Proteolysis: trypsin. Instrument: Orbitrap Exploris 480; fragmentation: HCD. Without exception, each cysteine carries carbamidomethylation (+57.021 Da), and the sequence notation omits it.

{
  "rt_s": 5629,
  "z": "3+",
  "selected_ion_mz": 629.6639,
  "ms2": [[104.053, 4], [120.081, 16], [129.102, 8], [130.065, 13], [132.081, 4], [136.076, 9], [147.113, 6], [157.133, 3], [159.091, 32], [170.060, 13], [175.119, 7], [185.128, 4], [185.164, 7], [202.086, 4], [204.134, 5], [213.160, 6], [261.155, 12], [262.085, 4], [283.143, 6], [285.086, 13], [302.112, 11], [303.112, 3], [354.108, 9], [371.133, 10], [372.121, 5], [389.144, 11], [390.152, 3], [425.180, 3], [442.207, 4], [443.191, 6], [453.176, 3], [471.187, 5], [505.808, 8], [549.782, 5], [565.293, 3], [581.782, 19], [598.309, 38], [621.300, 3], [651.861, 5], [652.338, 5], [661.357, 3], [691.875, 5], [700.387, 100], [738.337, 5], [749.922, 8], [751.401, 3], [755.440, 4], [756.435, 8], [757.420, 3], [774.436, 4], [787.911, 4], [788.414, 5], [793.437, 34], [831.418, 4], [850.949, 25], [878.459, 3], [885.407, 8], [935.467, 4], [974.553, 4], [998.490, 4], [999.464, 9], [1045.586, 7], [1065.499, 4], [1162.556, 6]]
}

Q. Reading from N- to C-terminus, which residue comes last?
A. R = arginine.

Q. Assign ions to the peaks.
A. 136.076: immonium Y, 159.091: immonium W, 175.119: y1, 302.112: b2, 371.133: b3-H2O, 389.144: b3, 505.808: y9++, 651.861: y11++, 691.875: y12-NH3++, 700.387: y12++, 749.922: y13++, 755.440: y7, 793.437: y14++, 850.949: y15++

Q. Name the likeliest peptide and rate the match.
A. WDSVPYEVRPEAGLLR - secure

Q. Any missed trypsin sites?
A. It has none.

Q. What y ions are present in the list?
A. y1, y7, y9, y11, y12, y13, y14 and y15.

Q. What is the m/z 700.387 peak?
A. The peak at m/z 700.387 belongs to y12++, i.e. the last 12 residues (PYEVRPEAGLLR), charge 2+.